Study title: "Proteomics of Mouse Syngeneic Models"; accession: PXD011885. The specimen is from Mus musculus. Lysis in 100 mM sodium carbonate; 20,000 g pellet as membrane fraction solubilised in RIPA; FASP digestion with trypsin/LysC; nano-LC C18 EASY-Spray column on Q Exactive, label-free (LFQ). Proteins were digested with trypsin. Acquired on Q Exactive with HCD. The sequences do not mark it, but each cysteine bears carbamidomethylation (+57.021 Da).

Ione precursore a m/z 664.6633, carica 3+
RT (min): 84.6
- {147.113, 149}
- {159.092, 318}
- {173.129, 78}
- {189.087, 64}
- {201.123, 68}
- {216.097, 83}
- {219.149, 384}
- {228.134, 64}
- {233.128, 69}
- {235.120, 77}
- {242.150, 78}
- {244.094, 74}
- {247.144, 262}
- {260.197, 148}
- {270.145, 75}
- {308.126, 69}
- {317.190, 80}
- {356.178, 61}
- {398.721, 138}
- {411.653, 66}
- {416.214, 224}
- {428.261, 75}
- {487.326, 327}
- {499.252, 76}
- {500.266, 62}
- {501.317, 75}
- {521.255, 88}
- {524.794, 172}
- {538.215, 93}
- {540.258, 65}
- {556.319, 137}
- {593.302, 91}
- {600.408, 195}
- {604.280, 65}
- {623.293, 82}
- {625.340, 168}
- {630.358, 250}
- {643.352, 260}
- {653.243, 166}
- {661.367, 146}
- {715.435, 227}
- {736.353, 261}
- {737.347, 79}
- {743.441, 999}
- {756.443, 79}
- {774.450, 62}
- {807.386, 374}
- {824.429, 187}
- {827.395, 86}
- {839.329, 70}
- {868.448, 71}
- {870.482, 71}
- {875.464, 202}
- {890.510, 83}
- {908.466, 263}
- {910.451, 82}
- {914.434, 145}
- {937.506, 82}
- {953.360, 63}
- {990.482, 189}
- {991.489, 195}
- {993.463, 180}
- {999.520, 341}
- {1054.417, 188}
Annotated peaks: y1 at 147.113, immonium W at 159.092, b5-NH3 2+ at 270.145, b4 at 428.261, b9 2+ at 500.266, y5 at 521.255, b5 at 556.319, b10 2+ at 593.302, b6-H2O at 625.340, b6 at 643.352, y7 at 736.353, b7 at 756.443, y8 at 807.386, b8 at 870.482, b17-H2O 2+ at 914.434, y9 at 993.463, b9 at 999.520
Interpretation: RSALQSINEWASQTTDGK (confidence 99%)
Formula: C83H134N26O31 | Theoretical neutral mass: 1990.9708 Da | Precursor error: -1.4 ppm | Share of listed intensity explained: 29% | Bond coverage: 10 of 17 | Order not shown by the fragments: R1-L4, S12-Q13, T14-G17